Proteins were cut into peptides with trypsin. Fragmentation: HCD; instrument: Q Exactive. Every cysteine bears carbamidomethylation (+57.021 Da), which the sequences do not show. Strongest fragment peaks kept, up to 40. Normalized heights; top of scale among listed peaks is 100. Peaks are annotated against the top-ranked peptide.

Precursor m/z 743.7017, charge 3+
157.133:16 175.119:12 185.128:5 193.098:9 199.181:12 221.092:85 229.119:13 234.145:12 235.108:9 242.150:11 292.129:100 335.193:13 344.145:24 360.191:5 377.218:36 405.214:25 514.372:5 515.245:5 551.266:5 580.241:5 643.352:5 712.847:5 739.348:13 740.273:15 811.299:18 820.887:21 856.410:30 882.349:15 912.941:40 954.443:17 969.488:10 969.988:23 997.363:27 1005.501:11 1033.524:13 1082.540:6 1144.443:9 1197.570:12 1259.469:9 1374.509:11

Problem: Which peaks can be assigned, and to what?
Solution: 234.15 y2 +SK, 335.19 y3 +T, 551.27 y5 +SE, 739.35 y7 +ST, 954.44 y9 +SQ, 1082.54 y10 +K, 1197.57 y11 +D, 712.85 y13++ +NI, 820.89 y15++ +SE, 856.41 y16++ +A, 912.94 y17++ +I, 969.49 y18++ +I, 1033.52 y20++ +GA, 221.09 b2 +YG, 292.13 b3 +A, 405.21 b4 +I, 193.10 a2, 377.22 a4, 157.13 int(AI-CO), 185.13 int(AI), 242.15 int(GAI), 969.99 y18++ 13C

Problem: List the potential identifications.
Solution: YGAIIASENIDKSQSTSETSK [0.99]
Probable co-eluting peptide: IDDFDAACSACDK (2+), giving 229.12 b2, 344.15 b3, 580.24 y5, 740.27 y6, 882.35 y8, 1144.44 y10, 1259.47 y11